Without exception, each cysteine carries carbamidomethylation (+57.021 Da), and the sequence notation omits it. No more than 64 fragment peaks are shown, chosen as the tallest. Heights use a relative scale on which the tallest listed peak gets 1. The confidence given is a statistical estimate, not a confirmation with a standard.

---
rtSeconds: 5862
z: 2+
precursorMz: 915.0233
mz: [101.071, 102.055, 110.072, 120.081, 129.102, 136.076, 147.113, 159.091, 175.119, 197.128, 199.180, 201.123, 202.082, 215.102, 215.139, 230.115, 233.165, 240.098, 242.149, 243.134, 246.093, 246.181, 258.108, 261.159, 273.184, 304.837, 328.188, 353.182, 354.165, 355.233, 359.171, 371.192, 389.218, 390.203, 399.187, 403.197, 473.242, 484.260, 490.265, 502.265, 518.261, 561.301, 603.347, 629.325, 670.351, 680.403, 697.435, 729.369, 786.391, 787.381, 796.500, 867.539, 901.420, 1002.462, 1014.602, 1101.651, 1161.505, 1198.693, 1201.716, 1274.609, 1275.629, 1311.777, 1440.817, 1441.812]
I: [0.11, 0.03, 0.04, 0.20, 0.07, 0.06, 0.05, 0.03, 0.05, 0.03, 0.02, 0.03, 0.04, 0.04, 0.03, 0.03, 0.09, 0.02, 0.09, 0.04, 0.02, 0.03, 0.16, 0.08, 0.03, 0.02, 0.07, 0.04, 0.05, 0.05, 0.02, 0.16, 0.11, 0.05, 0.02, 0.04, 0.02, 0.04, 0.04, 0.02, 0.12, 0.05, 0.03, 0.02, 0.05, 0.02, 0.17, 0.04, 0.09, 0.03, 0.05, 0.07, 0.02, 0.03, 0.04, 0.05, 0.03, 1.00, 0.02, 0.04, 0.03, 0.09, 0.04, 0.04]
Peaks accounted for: {"y1": 175.119, "y7": 697.435, "y8": 796.500, "y9": 867.539, "y10": 1014.602, "y11": 1101.651, "y12": 1198.693, "y13": 1311.777, "y14": 1440.817, "b2": 261.159, "b3": 389.218, "b4": 518.261, "y7-NH3": 680.403, "a2": 233.165, "a4": 490.265, "internal VP": 197.128, "internal EL-CO": 215.139, "internal QE-CO": 230.115, "internal QE-H2O": 240.098, "internal LQ": 242.149, "internal EL": 243.134, "internal QE": 258.108, "internal LQE-H2O": 353.182, "internal AGIL": 355.233, "internal LQE": 371.192, "internal PSFA": 403.197, "internal PSFAV": 502.265, "imm. Q": 101.071, "imm. E": 102.055, "imm. F": 120.081, "y14 isotope": 1441.812}
Best match: FLQELPSFAVPAGILAR [confident, 99%]
Mods: none
Monoisotopic mass: 1828.0247 Da
Error: +4.0 ppm
Explained intensity: 72%
Backbone bonds with an ion: 10 of 16
From protein: 3-oxo-5-alpha-steroid 4-dehydrogenase 2 (SRD5A2, P31213)
Protein's organism: Homo sapiens

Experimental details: Biological source: Homo sapiens. Recorded for this sample: material: liver tissue; method: LC-MS/MS, Q Exactive HF. Which fragmentation method? HCD.